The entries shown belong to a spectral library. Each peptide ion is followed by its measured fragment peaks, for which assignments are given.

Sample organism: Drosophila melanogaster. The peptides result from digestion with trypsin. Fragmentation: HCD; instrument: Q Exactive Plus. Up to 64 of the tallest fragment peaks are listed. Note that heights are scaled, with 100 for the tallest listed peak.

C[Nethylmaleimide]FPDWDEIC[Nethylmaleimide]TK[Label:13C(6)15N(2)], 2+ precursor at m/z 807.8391
mz 120.0812 abund 25 imm F
mz 129.1026 abund 10
mz 136.0759 abund 11
mz 137.1167 abund 7 y1-H2O
mz 147.1130 abund 6
mz 155.1272 abund 7 y1
mz 159.0919 abund 7 imm W
mz 173.1288 abund 17
mz 175.1192 abund 4
mz 183.1495 abund 5
mz 185.0924 abund 6 int PD-CO
mz 185.1283 abund 6
mz 185.1650 abund 3
mz 187.1079 abund 3
mz 199.1809 abund 4
mz 201.0696 abund 9 a1
mz 201.1238 abund 6
mz 211.1442 abund 4
mz 213.0874 abund 13 int PD
mz 215.1392 abund 5
mz 242.1502 abund 4
mz 267.1582 abund 4
mz 268.1657 abund 6
mz 303.1165 abund 4
mz 312.1927 abund 6
mz 313.2242 abund 4
mz 348.1382 abund 100 a2
mz 350.1324 abund 3
mz 376.1333 abund 11 b2
mz 399.1680 abund 3 int PDW
mz 427.1823 abund 5
mz 482.2028 abund 4
mz 484.2328 abund 9 y3
mz 498.2198 abund 3
mz 514.1956 abund 4 int PDWD
mz 597.3165 abund 5 y4
mz 620.2767 abund 52 y9 2+
mz 637.8846 abund 15
mz 643.2368 abund 4 int PDWDE
mz 693.8085 abund 3 y10 2+
mz 726.3622 abund 6 y5
mz 754.8635 abund 7
mz 761.3574 abund 4
mz 768.4517 abund 6
mz 769.8649 abund 12
mz 770.3657 abund 13
mz 772.3655 abund 6
mz 775.8670 abund 5
mz 784.8719 abund 7
mz 785.3725 abund 9
mz 841.3867 abund 7 y6
mz 881.5330 abund 5
mz 972.4022 abund 4
mz 1000.4191 abund 11
mz 1006.5259 abund 5
mz 1027.4666 abund 15 y7
mz 1097.6143 abund 4
mz 1113.5012 abund 6
mz 1142.4926 abund 12 y8
mz 1156.5753 abund 4
mz 1212.6414 abund 8
mz 1238.5360 abund 3
mz 1239.5461 abund 47 y9
mz 1274.7617 abund 6
Posterior probability: 0.99